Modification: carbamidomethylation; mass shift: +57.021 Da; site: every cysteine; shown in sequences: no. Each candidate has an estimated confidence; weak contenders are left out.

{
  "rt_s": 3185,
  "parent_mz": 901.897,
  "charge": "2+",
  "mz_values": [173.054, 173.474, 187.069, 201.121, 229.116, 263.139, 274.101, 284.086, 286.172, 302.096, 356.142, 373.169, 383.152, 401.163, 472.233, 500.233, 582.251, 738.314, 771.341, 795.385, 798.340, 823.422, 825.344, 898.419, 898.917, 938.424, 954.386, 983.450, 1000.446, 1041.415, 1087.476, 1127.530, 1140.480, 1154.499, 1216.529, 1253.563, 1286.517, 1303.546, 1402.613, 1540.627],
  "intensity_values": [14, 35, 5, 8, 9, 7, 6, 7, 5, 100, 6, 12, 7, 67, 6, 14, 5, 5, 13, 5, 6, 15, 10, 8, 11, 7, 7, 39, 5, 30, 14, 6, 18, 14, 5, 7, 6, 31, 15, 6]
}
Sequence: DGEVVSESTQHQQDIM 99%
PTMs: none
Chemical formula: C72H115N21O31S
Theoretical neutral mass: 1801.7789 Da
Share of listed intensity explained: 61%
Bonds covered: 9 of 15
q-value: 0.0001
Protein match: Desmin (H4Q32_008074, A0ABQ8MF67)
Neutral mass: 1801.779 Da
Order not shown by the fragments: D1-G2, T9-Q10, H11-D14, I15-M16
Fragment matches: 263.139 = y2+ +IM; 771.341 = y6+; 1000.446 = y8+ +TQ; 1087.476 = y9+ +S; 1216.529 = y10+ +E; 1303.546 = y11+ +S; 1402.613 = y12+ +V; 173.054 = b2+ +DG; 302.096 = b3+ +E; 401.163 = b4+ +V; 500.233 = b5+ +V; 1540.627 = b14+; 1286.517 = y11-NH3+; 284.086 = b3-H2O+; 383.152 = b4-H2O+; 274.101 = a3+; 373.169 = a4+; 472.233 = a5+; 187.069 = int GE; 201.121 = int EV-CO; 229.116 = int EV; 286.172 = int VVS

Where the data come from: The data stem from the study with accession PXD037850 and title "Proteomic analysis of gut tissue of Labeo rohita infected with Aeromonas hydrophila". The sample was prepared from Labeo rohita. Experimental condition: material: intestine tissue; treatment: vehicle (PBS injection); time: 48 hours post infection. Digestion of the proteins employed trypsin. Fragmentation by HCD; spectra measured on Orbitrap Fusion.